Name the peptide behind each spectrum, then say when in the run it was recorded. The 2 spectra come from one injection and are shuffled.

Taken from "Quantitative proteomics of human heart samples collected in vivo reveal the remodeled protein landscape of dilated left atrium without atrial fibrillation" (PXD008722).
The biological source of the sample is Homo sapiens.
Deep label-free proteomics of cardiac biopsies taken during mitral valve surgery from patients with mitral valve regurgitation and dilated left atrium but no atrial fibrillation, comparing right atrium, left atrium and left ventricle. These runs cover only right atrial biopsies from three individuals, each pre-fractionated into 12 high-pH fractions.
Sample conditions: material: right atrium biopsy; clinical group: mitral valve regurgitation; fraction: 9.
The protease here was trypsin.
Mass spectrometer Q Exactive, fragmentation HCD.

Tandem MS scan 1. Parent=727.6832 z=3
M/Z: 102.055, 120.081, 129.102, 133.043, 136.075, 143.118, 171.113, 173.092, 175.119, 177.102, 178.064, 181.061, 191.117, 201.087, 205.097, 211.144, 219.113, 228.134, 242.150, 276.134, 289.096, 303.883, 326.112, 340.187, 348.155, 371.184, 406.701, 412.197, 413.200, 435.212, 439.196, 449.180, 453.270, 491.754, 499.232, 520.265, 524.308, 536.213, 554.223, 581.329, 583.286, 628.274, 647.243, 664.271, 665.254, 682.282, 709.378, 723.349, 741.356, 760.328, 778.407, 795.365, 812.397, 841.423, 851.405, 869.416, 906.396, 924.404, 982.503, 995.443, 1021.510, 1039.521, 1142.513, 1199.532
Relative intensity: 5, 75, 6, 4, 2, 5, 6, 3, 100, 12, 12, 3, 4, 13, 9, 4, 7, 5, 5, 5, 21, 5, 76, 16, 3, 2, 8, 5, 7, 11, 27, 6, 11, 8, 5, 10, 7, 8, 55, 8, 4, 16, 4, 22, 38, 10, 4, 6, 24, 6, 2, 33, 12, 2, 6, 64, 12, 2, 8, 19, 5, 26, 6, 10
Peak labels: immonium E 102.06, immonium F 120.08, a(1) 133.04, internal GL-CO 143.12, internal GL 171.11, internal AE-CO 173.09, y(1) 175.12, internal GF-CO 177.10, internal FA-CO 191.12, internal AE 201.09, internal GF 205.10, internal PL 211.14, internal FA 219.11, internal GLG 228.13, internal LQ 242.15, internal GFA 276.13, b(2) 289.10, y(2) 326.11, internal PLE 340.19, internal FAE 348.16, y(3) 439.20, internal PLEL 453.27, b(4) 499.23, internal PLELA 524.31, y(4)-H2O 536.21, y(4) 554.22, internal PLELAG 581.33, b(5) 628.27, y(5)-H2O 664.27, y(5)-NH3 665.25, y(5) 682.28, b(6)-H2O 723.35, b(6) 741.36, y(6) 795.37, b(7) 812.40, a(8) 841.42, b(8)-H2O 851.41, b(8) 869.42, y(7)-H2O 906.40, y(7) 924.40, b(9) 982.50, y(8) 995.44, b(10)-H2O 1021.51, b(10) 1039.52, y(9) 1142.51, y(10) 1199.53
Leading candidate: C(cam)QPLELAGLGFAELQDLC(triox)R
Estimated probability: 0.90
Elution time: 57.6 minutes

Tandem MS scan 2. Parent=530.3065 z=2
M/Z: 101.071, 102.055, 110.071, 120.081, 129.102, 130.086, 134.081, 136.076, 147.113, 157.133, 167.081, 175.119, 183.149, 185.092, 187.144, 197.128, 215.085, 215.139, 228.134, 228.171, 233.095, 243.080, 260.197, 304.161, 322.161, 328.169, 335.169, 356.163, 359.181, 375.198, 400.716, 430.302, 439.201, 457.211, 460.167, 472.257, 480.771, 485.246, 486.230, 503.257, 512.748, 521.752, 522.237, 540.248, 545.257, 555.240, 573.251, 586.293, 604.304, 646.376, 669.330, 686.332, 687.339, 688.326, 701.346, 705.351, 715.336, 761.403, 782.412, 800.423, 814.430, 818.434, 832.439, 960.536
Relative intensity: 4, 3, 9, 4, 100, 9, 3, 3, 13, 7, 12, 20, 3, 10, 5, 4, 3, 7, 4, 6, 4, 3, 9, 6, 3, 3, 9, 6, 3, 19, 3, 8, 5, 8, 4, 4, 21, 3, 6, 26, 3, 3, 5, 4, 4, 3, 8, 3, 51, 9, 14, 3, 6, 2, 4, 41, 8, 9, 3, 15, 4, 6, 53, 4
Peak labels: y(1)-H2O 129.10, y(1)-NH3 130.09, y(1) 147.11, b(2) 228.17, y(2) 260.20, y(4) 430.30, y(9)-NH3(2+) 472.26, y(9)(2+) 480.77, y(6) 646.38, y(7) 761.40, y(8)-H2O 814.43, y(8) 832.44, y(9) 960.54
Leading candidate: VKADTN(deam)GIIK
Estimated probability: 0.95
Elution time: 16.3 minutes